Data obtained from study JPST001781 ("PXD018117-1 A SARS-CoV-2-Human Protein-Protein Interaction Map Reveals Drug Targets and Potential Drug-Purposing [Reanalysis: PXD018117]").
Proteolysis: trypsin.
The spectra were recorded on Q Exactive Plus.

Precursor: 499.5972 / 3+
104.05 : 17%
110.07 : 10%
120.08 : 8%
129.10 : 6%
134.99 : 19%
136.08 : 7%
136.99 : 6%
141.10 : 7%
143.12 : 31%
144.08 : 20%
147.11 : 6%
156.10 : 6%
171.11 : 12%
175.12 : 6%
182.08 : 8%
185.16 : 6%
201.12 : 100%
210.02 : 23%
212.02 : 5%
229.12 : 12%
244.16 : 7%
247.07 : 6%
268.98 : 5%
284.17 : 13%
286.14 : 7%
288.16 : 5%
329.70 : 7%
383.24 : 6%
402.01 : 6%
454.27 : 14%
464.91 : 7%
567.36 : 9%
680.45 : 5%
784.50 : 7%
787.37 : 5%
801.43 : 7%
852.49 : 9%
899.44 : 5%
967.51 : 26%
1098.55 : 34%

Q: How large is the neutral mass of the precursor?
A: It is 1495.770 Da, since (m/z − 1.00728) × 3 gives that value.

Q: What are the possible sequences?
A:
- DIGIMDGDLLAVHK, confident

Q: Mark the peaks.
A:
147.11: y1
284.17: y2
383.24: y3
454.27: y4
567.36: y5
680.45: y6
852.49: y8
967.51: y9
1098.55: y10
229.12: b2
286.14: b3
129.10: y1-H2O
201.12: a2
143.12: internal IG-CO
171.11: internal IG
247.07: internal MD
104.05: immonium M
110.07: immonium H

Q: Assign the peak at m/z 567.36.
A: m/z: 567.36 | Ion: y5 | Description: the last 5 residues (LAVHK), charge 1+

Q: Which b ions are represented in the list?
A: b2 and b3.